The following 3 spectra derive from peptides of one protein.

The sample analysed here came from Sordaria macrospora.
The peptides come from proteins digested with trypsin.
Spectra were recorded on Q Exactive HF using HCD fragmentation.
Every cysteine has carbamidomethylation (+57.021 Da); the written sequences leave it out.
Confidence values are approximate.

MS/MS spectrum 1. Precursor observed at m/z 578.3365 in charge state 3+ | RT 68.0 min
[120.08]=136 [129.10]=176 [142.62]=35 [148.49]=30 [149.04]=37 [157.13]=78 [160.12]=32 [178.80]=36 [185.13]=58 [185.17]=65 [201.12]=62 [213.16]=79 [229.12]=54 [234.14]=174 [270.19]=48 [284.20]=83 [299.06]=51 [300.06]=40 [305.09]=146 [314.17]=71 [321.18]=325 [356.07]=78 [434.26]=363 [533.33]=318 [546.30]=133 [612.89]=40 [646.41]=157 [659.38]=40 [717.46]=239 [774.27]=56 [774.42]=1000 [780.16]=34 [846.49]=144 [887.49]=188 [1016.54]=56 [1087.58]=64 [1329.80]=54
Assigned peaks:
- 774.42: b6
- 434.26: y4
- 321.18: y3
- 533.33: y5
- 717.46: y7
- 887.49: b7
- 129.10: y1-H2O
- 234.14: y2
- 646.41: y6
- 846.49: y8
- 120.08: immonium F
- 546.30: b4
- 284.20: internal-AIV
- 213.16: internal-IV
- 157.13: internal-AI-CO
- 314.17: internal-IEA
- 185.17: internal-IV-CO
- 1087.58: b9
- 201.12: internal-LS
- 185.13: internal-AI
- 1016.54: b8
- 229.12: internal-ID
- 270.19: b2
- 659.38: b5
What it could be:
- LREFIDIEAIVLSSK (very high, 99%)

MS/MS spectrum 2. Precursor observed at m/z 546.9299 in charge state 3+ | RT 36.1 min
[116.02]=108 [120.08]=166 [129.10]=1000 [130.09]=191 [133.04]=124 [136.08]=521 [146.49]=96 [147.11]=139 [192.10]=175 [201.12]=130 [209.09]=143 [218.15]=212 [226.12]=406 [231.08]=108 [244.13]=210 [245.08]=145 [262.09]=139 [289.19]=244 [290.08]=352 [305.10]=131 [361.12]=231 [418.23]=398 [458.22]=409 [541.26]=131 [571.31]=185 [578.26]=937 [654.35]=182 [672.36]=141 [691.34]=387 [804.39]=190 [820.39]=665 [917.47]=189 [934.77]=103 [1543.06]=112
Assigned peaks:
- 129.10: y1-H2O
- 578.26: y5
- 820.39: y7
- 458.22: b4
- 226.12: b2-H2O
- 418.23: y4
- 691.34: y6
- 290.08: internal-CE
- 289.19: y3
- 361.12: internal-CEA
- 218.15: y2
- 244.13: b2
- 130.09: y1-NH3
- 571.31: b5
- 654.35: b6-H2O
- 672.36: b6
- 147.11: y1
- 262.09: internal-CE-CO
- 201.12: y2-NH3
- 133.04: immonium C(cam)
What it could be:
- DKVDITM(+15.99)ELCEAAK (very high, 99%)

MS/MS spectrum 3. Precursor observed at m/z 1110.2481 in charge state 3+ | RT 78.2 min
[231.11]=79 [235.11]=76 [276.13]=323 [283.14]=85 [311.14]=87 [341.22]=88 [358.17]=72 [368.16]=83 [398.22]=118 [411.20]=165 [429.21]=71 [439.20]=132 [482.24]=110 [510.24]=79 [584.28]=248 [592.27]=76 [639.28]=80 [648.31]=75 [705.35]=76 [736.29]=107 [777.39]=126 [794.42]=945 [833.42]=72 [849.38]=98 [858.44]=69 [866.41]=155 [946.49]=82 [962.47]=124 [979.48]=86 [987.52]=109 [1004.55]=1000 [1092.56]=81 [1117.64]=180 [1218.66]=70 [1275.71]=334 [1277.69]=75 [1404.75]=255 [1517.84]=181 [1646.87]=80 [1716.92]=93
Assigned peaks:
- 1004.55: y9
- 794.42: y7
- 1275.71: y12
- 276.13: b3
- 1404.75: y13
- 584.28: y5
- 1517.84: y14
- 1117.64: y10
- 411.20: a4
- 866.41: b8
- 439.20: b4
- 777.39: y7-NH3
- 962.47: b9-NH3
- 398.22: y3
- 482.24: a5
- 987.52: y9-NH3
- 736.29: b7-NH3
- 849.38: b8-NH3
- 1716.92: y16
- 341.22: internal-NLL
- 979.48: b9
- 368.16: internal-GFY
- 1092.56: b10
- 639.28: b6
- 510.24: b5
- 235.11: internal-YA
- 648.31: internal-PIGENH
- 358.17: internal-TQQ
- 429.21: internal-TQQA
What it could be:
- AGFYAENLLLYTQQAQLEGTLPLPIGENHK (very high, 99%)

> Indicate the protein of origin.
NmrA-like domain-containing protein (SMACR_07352, A0A8S8ZP32).

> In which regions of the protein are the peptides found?
DKVDITMELCEAAK (89-102), LREFIDIEAIVLSSK (128-142), AGFYAENLLLYTQQAQLEGTLPLPIGENHK (158-187).

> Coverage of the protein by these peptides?
The peptides include 59 of the 326 residues of the protein (18%).